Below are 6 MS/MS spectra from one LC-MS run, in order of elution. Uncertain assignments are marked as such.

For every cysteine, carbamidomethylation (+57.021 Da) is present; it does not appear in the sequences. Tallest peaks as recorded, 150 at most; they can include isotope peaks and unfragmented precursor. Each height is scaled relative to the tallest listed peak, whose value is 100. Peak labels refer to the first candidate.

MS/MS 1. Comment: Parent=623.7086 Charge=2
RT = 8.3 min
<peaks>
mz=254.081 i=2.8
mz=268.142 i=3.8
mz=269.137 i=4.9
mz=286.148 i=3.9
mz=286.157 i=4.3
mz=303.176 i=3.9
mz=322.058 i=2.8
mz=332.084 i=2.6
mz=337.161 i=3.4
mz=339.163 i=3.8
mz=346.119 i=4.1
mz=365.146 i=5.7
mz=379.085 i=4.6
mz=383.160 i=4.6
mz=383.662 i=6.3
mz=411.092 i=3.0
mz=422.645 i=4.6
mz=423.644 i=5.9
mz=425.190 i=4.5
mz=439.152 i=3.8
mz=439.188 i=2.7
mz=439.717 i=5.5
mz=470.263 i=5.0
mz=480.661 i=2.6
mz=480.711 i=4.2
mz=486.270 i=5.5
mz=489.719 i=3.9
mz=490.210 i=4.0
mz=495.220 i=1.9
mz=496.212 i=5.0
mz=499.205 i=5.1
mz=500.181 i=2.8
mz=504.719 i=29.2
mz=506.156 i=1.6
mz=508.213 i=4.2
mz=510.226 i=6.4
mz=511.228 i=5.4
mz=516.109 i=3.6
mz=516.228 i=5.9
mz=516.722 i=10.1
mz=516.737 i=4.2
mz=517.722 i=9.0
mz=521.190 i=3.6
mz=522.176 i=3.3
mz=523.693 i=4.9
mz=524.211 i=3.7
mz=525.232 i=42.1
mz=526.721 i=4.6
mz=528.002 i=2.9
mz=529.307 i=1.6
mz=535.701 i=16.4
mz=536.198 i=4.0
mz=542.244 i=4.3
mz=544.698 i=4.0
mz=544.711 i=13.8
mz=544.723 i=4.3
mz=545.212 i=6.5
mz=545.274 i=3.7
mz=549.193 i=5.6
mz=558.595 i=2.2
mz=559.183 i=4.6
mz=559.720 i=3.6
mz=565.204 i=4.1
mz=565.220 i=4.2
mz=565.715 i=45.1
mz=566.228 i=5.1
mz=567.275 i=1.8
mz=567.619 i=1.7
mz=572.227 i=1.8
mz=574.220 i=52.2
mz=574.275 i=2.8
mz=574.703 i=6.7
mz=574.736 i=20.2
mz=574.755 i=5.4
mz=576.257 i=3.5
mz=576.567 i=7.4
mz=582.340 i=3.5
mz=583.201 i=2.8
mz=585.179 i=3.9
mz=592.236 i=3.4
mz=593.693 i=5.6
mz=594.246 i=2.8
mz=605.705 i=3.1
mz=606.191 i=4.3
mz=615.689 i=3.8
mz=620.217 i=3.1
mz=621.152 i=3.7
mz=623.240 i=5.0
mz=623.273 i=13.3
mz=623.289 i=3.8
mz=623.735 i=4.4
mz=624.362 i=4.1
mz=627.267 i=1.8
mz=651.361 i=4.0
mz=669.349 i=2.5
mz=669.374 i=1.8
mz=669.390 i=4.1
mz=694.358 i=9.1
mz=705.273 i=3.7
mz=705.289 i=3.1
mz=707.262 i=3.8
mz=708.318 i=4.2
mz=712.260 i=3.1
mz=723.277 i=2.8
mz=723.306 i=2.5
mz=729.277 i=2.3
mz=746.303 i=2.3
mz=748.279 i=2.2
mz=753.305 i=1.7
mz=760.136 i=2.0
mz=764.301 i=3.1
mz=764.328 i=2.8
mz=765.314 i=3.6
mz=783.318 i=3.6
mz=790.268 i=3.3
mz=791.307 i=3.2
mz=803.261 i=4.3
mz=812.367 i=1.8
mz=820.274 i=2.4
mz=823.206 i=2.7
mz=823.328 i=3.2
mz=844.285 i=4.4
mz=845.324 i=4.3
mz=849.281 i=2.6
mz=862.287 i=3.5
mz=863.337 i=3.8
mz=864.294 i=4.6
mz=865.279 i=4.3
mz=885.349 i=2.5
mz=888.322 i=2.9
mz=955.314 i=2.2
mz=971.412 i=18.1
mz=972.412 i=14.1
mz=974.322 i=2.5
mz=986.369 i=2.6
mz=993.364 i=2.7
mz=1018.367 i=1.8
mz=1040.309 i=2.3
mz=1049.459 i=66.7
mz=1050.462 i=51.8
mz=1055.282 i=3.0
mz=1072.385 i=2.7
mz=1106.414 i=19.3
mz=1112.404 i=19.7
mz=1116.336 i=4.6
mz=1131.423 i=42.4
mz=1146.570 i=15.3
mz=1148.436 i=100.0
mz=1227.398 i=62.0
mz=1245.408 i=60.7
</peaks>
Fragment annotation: none
Proposed peptide: none found
Neutral mass: 1245.403 Da

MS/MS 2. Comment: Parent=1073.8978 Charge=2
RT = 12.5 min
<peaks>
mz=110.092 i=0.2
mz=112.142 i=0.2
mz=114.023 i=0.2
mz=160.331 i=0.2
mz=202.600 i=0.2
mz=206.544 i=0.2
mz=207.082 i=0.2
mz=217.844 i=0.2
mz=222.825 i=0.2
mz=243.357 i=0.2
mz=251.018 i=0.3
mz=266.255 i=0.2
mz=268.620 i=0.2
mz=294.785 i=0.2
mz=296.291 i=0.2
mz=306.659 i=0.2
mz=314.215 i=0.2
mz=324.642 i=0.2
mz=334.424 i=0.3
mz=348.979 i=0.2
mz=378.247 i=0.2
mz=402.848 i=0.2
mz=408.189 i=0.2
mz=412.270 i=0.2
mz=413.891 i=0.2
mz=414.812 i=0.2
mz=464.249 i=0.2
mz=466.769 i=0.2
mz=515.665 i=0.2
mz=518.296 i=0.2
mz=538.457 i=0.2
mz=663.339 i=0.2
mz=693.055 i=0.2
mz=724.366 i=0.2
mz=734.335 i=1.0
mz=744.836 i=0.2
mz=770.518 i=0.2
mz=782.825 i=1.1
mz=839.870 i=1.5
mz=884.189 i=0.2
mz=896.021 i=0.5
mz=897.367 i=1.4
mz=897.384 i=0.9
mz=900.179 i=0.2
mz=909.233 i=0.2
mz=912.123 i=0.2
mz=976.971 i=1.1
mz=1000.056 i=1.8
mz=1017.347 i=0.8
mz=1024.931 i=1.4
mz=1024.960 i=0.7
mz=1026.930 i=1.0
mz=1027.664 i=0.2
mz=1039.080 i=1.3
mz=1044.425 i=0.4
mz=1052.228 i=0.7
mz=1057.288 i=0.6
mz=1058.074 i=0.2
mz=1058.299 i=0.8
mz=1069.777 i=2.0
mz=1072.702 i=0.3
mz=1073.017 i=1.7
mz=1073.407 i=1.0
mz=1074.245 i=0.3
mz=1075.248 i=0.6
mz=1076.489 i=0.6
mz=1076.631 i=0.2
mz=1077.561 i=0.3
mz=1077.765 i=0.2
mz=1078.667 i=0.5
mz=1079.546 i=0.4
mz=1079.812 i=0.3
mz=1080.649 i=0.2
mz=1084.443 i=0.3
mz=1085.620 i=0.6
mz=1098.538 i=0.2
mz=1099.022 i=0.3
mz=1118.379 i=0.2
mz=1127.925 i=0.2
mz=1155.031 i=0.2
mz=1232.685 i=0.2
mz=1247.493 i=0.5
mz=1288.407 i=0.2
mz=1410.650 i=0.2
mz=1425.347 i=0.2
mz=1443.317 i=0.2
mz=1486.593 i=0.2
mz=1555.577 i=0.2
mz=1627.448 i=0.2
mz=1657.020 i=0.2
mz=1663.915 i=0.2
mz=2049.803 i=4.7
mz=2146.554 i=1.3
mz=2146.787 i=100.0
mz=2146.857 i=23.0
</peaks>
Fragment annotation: none
Proposed peptide: not identified
Neutral mass: 2145.781 Da

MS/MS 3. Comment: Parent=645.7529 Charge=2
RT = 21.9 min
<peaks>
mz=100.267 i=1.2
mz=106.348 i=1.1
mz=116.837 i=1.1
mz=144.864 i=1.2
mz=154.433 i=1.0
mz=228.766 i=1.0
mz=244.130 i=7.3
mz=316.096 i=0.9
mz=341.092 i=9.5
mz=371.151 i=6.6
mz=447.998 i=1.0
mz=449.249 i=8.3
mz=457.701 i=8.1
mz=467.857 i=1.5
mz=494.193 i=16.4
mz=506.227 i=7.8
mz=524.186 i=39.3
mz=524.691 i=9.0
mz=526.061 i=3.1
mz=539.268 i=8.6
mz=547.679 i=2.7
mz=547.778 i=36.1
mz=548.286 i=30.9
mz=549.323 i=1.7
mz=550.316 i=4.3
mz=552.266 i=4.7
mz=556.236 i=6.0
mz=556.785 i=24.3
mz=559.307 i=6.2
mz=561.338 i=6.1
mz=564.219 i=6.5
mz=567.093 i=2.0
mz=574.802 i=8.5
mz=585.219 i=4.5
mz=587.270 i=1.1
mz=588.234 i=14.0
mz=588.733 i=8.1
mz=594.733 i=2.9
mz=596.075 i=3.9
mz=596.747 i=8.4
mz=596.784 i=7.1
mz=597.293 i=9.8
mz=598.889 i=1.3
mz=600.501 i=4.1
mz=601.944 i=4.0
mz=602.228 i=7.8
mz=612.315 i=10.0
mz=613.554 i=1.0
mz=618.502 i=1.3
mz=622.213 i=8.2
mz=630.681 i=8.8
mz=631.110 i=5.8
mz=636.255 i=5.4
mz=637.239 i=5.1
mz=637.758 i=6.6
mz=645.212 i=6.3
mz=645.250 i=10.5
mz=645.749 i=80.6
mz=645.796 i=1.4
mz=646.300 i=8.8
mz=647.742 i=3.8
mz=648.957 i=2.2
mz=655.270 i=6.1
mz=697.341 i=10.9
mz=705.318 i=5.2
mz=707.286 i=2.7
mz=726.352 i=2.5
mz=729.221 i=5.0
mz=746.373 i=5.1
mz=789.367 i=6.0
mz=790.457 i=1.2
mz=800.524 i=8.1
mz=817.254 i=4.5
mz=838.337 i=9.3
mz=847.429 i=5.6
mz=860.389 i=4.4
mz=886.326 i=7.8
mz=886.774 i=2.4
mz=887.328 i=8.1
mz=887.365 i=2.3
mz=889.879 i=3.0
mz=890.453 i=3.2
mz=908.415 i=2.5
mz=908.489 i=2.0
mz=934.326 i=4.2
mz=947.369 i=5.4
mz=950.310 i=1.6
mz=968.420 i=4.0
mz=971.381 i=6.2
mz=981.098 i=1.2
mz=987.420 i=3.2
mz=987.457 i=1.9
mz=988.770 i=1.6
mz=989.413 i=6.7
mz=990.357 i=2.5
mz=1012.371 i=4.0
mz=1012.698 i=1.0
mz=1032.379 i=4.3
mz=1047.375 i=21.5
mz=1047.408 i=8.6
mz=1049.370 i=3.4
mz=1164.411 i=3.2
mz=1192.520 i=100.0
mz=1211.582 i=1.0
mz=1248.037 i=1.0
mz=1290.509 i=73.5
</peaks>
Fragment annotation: y4 = 636.255, y6 = 950.310, y7 = 1047.375, y7++ = 524.186, y8++ = 588.234, b2 = 244.130, p-NH3++ = 637.239, p++ = 645.749, y7++ isotope = 524.691, y8++ isotope = 588.733
Proposed peptide: DKPAY(+79.97)FAY(+79.97)R (low, 40%)
Neutral mass: 1289.491 Da

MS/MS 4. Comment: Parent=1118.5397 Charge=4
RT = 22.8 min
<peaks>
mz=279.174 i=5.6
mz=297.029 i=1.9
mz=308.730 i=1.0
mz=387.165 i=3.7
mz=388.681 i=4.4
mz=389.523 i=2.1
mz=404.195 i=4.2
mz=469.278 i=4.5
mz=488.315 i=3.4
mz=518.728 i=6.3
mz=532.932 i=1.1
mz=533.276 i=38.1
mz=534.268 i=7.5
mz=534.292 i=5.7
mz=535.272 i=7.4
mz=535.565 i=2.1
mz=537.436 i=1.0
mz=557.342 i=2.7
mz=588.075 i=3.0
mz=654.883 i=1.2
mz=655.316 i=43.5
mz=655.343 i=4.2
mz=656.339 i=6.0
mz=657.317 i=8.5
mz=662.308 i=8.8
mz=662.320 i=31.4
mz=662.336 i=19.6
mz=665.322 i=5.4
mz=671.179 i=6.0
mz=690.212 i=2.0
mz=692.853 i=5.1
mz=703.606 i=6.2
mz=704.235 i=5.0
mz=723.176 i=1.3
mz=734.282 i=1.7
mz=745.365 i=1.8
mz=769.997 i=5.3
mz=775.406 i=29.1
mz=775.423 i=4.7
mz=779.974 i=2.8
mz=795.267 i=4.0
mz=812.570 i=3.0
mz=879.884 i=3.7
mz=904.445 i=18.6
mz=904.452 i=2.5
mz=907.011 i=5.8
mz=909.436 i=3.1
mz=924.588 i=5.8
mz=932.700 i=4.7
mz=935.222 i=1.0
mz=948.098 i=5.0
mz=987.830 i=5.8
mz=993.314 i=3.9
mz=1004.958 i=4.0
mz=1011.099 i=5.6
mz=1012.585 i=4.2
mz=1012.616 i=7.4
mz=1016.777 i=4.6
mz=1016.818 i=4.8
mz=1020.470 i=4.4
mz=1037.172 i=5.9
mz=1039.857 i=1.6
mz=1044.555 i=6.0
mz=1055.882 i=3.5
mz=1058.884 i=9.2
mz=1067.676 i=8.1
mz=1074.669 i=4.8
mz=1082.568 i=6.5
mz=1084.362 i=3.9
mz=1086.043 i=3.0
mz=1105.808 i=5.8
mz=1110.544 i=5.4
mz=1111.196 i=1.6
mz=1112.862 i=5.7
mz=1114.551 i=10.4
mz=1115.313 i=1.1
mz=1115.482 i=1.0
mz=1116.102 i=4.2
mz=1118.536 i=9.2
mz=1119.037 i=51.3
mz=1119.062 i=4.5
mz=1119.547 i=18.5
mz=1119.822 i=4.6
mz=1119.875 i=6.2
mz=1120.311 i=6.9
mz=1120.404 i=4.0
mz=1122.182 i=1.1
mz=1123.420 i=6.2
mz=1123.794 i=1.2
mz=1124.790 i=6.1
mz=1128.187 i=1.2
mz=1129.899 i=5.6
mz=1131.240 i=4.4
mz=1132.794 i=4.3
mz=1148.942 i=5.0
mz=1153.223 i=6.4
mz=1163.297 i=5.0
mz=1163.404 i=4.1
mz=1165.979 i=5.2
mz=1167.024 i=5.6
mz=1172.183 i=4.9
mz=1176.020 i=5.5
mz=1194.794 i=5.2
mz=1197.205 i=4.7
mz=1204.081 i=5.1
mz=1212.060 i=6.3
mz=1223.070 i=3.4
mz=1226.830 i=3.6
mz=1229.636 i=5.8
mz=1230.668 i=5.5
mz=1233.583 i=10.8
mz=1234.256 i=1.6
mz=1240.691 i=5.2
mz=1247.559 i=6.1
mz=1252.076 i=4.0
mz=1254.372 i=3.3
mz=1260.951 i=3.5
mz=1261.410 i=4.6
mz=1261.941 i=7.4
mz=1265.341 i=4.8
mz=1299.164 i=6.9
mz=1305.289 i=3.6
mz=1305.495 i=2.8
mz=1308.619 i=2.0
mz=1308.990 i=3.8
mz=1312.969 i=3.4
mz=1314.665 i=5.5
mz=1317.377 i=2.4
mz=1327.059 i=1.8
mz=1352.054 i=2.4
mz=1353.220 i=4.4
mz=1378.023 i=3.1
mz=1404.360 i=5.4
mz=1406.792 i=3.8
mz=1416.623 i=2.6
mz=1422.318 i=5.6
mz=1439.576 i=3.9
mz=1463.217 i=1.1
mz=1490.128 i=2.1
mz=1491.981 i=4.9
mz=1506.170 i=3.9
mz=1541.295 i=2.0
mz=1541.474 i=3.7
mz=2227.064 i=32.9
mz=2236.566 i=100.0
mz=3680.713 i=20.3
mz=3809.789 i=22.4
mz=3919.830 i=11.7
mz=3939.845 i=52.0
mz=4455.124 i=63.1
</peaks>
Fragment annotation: none
Proposed peptide: unassigned
Neutral mass: 4470.130 Da

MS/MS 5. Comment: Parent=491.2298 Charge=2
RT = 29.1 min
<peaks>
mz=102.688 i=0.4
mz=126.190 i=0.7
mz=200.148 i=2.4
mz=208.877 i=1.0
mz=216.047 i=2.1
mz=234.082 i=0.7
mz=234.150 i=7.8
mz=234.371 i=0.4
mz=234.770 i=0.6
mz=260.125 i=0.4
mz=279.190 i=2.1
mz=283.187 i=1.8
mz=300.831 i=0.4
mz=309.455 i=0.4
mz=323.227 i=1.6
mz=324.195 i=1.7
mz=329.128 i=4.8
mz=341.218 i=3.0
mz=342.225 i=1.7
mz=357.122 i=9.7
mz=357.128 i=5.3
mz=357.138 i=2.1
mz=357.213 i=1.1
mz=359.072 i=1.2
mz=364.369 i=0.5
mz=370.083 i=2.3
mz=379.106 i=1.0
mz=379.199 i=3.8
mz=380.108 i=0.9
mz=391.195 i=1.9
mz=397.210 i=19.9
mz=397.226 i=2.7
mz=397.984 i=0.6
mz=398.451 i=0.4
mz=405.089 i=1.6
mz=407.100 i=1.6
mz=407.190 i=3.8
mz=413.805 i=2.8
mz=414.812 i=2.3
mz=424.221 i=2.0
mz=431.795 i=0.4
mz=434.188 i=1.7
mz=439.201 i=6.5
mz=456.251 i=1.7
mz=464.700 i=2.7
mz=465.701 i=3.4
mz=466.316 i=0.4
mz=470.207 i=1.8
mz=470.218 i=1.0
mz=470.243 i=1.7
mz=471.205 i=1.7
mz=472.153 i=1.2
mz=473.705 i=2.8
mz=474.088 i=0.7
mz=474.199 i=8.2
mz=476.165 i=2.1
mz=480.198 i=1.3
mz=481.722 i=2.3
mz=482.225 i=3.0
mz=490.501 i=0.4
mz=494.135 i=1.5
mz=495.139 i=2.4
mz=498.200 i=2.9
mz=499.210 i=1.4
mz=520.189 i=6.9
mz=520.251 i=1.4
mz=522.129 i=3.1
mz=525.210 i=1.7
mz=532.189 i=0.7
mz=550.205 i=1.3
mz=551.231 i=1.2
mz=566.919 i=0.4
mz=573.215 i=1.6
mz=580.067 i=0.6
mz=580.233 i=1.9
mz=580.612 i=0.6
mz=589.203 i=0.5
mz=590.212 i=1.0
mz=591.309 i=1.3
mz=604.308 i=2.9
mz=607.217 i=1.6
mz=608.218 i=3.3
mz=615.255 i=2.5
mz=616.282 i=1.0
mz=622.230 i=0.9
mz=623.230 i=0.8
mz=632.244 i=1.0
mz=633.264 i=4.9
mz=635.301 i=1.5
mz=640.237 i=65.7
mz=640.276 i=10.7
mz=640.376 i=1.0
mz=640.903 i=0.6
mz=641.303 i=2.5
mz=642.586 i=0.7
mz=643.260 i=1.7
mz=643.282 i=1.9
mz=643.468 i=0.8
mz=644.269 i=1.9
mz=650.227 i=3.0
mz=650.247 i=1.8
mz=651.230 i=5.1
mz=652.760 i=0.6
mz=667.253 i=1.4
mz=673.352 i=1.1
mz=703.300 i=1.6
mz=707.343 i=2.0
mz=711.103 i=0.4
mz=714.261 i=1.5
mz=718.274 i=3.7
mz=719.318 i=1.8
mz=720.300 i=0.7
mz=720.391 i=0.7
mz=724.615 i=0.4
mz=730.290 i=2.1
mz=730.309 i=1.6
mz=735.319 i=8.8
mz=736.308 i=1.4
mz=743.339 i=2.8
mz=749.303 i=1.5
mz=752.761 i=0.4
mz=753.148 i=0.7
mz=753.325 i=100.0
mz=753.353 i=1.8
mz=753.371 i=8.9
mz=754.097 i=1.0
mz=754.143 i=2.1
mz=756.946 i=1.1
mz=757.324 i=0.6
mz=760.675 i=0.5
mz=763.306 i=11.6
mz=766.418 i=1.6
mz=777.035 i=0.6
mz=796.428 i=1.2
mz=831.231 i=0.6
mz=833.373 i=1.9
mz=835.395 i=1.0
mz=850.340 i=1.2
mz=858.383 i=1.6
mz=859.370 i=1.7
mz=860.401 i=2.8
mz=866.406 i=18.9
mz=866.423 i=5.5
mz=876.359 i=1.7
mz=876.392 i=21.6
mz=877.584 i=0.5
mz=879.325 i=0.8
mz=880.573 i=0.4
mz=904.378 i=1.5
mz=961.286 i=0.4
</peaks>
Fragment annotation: none
Proposed peptide: unknown
Neutral mass: 980.445 Da

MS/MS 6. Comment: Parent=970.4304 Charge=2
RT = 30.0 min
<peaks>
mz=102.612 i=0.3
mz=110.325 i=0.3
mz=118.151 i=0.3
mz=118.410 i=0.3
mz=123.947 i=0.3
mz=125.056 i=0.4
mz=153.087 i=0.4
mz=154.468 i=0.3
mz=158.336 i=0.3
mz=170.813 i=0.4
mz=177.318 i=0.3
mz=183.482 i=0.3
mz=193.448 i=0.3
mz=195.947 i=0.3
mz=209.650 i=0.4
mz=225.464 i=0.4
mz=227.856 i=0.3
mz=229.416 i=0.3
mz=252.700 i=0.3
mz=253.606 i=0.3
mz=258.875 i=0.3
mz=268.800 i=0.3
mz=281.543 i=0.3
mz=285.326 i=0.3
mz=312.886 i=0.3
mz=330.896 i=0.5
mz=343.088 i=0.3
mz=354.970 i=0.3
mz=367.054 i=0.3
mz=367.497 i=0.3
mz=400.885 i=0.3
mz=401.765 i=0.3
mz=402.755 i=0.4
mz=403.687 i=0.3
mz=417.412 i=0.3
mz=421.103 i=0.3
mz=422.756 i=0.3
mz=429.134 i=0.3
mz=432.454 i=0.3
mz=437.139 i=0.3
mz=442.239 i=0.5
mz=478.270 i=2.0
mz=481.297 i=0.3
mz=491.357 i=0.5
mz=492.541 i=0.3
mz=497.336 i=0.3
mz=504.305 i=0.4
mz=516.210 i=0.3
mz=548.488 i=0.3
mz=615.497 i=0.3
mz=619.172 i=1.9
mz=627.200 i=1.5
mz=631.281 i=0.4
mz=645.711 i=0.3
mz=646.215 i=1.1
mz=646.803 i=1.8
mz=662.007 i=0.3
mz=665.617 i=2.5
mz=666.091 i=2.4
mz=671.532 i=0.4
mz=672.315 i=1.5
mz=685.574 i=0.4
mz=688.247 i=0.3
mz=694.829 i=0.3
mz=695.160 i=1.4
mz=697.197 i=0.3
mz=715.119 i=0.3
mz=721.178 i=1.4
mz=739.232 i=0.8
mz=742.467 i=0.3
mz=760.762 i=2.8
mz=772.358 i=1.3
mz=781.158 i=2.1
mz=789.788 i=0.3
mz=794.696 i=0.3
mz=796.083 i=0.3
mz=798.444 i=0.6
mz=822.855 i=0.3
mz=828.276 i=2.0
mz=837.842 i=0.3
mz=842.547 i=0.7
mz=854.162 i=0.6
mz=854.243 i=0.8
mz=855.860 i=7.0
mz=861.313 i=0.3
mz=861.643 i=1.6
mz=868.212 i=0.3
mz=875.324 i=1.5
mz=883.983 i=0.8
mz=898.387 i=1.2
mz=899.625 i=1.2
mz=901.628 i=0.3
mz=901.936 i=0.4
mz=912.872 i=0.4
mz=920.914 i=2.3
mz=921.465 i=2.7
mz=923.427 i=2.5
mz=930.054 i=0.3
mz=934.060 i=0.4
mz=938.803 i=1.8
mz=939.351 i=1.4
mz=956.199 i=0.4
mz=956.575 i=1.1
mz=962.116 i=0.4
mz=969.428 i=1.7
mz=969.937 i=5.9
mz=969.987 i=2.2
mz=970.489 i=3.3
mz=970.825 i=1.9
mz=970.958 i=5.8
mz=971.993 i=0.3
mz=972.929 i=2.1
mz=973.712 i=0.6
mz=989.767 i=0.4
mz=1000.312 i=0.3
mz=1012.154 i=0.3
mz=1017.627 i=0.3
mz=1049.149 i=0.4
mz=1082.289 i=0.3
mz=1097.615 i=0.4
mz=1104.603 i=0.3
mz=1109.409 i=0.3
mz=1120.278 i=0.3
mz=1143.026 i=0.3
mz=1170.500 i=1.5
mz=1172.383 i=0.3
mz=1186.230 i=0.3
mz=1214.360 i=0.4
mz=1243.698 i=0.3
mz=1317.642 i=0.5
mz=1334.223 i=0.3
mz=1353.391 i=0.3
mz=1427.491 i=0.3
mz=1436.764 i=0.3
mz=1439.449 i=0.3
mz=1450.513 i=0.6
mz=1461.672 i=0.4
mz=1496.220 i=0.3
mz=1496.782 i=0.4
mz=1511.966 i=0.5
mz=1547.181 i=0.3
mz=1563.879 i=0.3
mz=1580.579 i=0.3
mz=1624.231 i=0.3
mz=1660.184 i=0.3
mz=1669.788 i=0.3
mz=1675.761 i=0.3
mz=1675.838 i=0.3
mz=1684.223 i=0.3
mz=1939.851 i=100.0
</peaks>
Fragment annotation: none
Proposed peptide: none found
Neutral mass: 1938.846 Da

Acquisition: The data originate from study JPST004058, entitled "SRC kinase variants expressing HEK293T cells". Sample source (organism): Homo sapiens. Recorded for this sample: strain: HEK293T; material: cell lysate; extract: TiO2 phosphopeptide enrichment. The proteins underwent trypsin digestion.